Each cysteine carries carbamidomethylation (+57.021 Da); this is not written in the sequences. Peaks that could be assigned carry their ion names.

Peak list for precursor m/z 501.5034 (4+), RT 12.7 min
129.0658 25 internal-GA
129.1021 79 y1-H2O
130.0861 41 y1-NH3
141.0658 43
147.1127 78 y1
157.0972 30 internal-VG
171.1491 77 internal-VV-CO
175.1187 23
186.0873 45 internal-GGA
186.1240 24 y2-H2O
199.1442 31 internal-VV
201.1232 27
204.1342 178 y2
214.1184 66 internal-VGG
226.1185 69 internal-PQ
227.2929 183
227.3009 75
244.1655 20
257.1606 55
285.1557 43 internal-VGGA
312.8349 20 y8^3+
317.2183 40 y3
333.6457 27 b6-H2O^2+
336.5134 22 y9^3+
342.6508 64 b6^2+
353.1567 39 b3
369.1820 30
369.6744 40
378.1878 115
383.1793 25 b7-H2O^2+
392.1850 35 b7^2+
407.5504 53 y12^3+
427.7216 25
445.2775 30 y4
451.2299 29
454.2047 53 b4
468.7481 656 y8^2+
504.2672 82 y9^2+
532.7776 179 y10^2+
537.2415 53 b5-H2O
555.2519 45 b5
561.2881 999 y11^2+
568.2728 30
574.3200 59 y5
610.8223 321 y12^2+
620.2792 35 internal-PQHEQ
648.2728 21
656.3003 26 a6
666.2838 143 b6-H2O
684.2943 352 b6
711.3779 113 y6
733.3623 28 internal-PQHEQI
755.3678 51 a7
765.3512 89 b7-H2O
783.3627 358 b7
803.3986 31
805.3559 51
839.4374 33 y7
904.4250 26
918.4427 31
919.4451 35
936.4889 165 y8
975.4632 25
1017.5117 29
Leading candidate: SQHTTEVVGGAPQHEQIGK - 0.99
Chemical formula: C84H135N27O30 | Bond coverage: 16 of 18 | Protein match: Integrin alpha-4 (ITGA4, P13612) | Location: 262-280 | Measured neutral mass: 2001.984 Da

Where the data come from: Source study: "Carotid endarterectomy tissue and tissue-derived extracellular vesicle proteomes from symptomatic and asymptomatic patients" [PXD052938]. Source organism: Homo sapiens. Proteolysis was carried out with trypsin. Acquisition: HCD on Orbitrap Exploris 480.